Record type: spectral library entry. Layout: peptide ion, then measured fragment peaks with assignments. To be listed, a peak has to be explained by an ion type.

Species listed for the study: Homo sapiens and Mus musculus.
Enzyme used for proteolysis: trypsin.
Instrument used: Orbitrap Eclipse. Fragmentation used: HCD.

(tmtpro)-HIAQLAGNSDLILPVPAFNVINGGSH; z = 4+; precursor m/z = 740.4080
656.3521|999 = b10++
377.7300|608 = b4++
434.2720|389 = b5++
469.7906|245 = b6++
1112.5466|226 = y11
442.2732|219 = b1
626.3943|216 = b3
867.5359|196 = b5
754.4524|189 = b4
647.8397|186 = b10-NH3++
555.3228|160 = b8++
712.8937|155 = b11++
647.3460|148 = b10-H2O++
584.2786|148 = y6
555.3571|144 = b2
529.2768|133 = internal-PAFNV
471.1946|132 = y5
430.2084|129 = internal-PAFN
169.0969|127 = internal-PA
156.0765|126 = y1
938.5731|120 = b6
169.1333|120 = internal-PV-CO
498.3011|118 = b7++
598.8388|82 = b9++
944.4570|77 = y9
1308.6674|74 = y13
313.7007|71 = b3++
357.1517|67 = y4
141.1019|64 = internal-PA-CO
797.3891|64 = y8
316.1655|63 = internal-PAF
1311.6957|61 = b10
120.0805|58 = Imm-F
197.1282|55 = internal-PV
243.1085|54 = y2
556.7775|54 = y11++
1095.5206|51 = y11-NH3
683.3468|50 = y7
589.8334|48 = b9-H2O++
211.1439|46 = internal-LP
262.1183|45 = internal-FN
278.1820|45 = b2++
305.2141|45 = cleaved tag
995.5942|41 = b7
1015.4939|40 = y10
642.3608|38 = internal-PAFNVI
454.1682|37 = y5-NH3
414.2784|33 = a1
Confidence: 0.99

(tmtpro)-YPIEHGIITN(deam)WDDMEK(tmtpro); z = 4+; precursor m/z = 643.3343
451.3203|999 = y1
580.3629|680 = y2
159.0918|536 = Imm-W
807.4565|470 = b4
468.2780|413 = b1
722.3950|401 = b10++
614.3566|328 = b8++
562.3522|176 = y2-H2O
655.8753|167 = b9-H2O++
305.2147|160 = cleaved tag
678.4149|133 = b3
711.4030|118 = y3
713.3915|95 = b10-H2O++
440.2832|83 = a1
930.4630|69 = b13++
826.4286|69 = y4
281.6799|61 = y2-H2O++
665.3818|57 = b9++ 13C
779.4621|53 = a4
664.8804|47 = b9++
302.1138|43 = internal-N(deam)W
650.4196|42 = a3
417.1407|35 = internal-N(deam)WD
808.4195|33 = y4-H2O
274.1188|32 = internal-N(deam)W-CO
Confidence: 0.95

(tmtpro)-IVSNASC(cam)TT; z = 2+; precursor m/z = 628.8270
418.2985|999 = b1
718.4413|959 = b4
517.3668|700 = b2
604.3987|393 = b3
789.4780|326 = b5
586.3882|276 = b3-H2O
390.3036|256 = a1
203.1025|218 = y2-H2O
305.2144|173 = cleaved tag
858.4991|173 = b6-H2O
876.5094|167 = b6
221.1131|143 = y2
700.4307|142 = b4-H2O
690.4464|109 = a4
761.4828|96 = a5
234.0905|88 = internal-C(cam)T-CO
120.0654|69 = y1
262.0854|69 = internal-C(cam)T
202.0821|68 = internal-SN
159.0763|65 = internal-AS
848.5145|62 = a6
248.0699|56 = internal-SC(cam)
489.3720|45 = a2
158.0923|40 = internal-NA-CO
273.1193|31 = internal-SNA
186.0870|30 = internal-NA
255.1086|30 = internal-SNA-H2O
363.1332|29 = y3-H2O
184.0715|28 = internal-SN-H2O
Confidence: 0.99

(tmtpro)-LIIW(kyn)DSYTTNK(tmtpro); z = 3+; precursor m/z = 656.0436
531.3829|999 = b2
418.2988|587 = b1
136.0756|501 = Imm-Y
644.4670|493 = b3
451.3203|472 = y1
565.3632|330 = y2
305.2146|296 = cleaved tag
666.4111|259 = y3
949.5676|246 = b5
1018.5889|169 = b6-H2O
767.4583|157 = y4
1036.6000|155 = b6
306.1085|113 = internal-W(kyn)D
390.3038|112 = a1
834.5411|87 = b4
375.1301|80 = internal-W(kyn)DS-H2O
304.1657|72 = internal-IW(kyn)
503.3879|64 = a2
548.3373|61 = y2-NH3
806.5460|56 = a4
419.1931|51 = internal-IW(kyn)D
616.4719|48 = a3
1008.6048|44 = a6
393.1408|33 = internal-W(kyn)DS
203.0661|31 = internal-DS
278.1134|29 = internal-W(kyn)D-CO
750.4329|27 = y4-NH3
159.0916|27 = Imm-W
Confidence: 0.90